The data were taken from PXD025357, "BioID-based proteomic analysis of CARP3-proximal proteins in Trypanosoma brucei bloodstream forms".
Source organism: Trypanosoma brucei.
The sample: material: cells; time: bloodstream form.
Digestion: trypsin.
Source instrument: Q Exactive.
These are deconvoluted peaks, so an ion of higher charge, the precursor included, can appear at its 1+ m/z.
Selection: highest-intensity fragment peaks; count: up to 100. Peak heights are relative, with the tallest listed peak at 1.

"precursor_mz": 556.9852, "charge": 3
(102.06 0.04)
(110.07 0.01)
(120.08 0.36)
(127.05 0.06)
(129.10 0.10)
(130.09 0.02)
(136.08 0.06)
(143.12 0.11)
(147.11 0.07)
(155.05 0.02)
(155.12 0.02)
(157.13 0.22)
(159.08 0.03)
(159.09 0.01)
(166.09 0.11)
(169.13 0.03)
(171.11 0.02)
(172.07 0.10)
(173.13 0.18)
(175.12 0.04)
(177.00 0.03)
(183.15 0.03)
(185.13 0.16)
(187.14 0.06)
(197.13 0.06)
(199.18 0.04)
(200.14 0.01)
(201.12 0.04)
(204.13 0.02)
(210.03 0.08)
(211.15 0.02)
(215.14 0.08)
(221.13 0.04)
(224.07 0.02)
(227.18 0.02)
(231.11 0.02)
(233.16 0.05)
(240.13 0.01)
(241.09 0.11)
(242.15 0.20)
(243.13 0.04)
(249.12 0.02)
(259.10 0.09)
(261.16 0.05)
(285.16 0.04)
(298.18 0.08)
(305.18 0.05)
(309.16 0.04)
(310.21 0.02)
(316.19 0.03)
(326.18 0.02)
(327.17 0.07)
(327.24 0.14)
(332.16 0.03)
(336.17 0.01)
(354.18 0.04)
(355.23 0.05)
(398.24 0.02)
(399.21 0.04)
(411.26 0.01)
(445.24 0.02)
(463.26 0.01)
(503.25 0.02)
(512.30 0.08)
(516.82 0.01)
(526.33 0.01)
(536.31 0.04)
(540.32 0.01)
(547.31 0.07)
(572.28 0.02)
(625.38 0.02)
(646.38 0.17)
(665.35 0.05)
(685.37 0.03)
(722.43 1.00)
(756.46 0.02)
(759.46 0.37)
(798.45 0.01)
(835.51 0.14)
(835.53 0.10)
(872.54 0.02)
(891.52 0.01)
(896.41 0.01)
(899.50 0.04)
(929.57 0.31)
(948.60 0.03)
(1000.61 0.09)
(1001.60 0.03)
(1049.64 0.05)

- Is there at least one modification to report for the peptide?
  Nope.

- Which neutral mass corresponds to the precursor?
  Taking the proton mass 1.00728 off the m/z and then multiplying by 3 gives 1667.934 Da.

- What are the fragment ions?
  722.43 [y6], 120.08 [immonium F], 835.51 [y7], 241.09 [b3-H2O], 172.07 [b2], 259.10 [b3], 512.30 [y4], 298.18 [int TTL-H2O], 1049.64 [y9], 175.12 [y1], 399.21 [y3], 354.18 [b4-H2O], 948.60 [y8], 316.19 [int TTL], 155.05 [b2-NH3], 625.38 [y5], 231.11 [a3], 110.07 [immonium H], 463.26 [int IFTT]

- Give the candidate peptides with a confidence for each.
  GNSIFTTLLPLLHSR
Match confidence: high